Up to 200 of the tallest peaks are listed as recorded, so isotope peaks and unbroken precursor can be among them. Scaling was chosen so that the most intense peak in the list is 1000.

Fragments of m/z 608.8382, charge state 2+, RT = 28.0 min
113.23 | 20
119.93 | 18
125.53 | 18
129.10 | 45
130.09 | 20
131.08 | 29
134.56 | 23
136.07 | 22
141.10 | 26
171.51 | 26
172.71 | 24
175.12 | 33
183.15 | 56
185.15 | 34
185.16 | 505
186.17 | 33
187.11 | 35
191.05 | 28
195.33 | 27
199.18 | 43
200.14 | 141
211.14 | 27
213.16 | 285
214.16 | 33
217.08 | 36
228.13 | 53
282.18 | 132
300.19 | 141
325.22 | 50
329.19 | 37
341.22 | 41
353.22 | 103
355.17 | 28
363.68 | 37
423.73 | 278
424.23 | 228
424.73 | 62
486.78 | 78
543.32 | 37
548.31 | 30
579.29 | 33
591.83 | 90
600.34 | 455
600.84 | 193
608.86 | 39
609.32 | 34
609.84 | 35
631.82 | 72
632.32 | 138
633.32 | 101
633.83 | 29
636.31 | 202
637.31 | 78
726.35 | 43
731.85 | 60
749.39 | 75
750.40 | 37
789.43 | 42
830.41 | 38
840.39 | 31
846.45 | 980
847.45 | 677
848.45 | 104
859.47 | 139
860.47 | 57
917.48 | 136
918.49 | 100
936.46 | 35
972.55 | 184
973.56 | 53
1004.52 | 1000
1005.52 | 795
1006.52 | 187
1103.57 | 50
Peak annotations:
136.07,imm Y
175.12,y1+
183.15,internal PL-CO
185.16,a2+
186.17,a2+ isotope
187.11,internal VS
211.14,internal PL
213.16,b2+
214.16,b2+ isotope
282.18,b3-H2O+
300.19,b3+
329.19,y3+
353.22,b4-H2O+
423.73,y8++
424.23,y8++ isotope
424.73,y8++ 2nd isotope
579.29,y5+
636.31,y6+
637.31,y6+ isotope
749.39,y7+
750.40,y7+ isotope
846.45,y8+
847.45,y8+ isotope
848.45,y8+ 2nd isotope
917.48,y9+
918.49,y9+ isotope
1004.52,y10+
1005.52,y10+ isotope
1006.52,y10+ 2nd isotope
1103.57,y11+
Call: LVSAPLGSYGPR 0.99
Mods: none; Mass error: +0.6 ppm; Bonds covered: 9 of 11; Measured neutral mass: 1215.662 Da

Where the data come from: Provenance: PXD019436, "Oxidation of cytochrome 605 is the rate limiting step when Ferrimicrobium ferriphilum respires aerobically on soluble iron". The sample was sourced from Ferrimicrobium acidiphilum DSM 19497. Sample details: strain: DSM 19497; material: cells. Proteins were subjected to digestion with trypsin. Instrument: Orbitrap Fusion, HCD.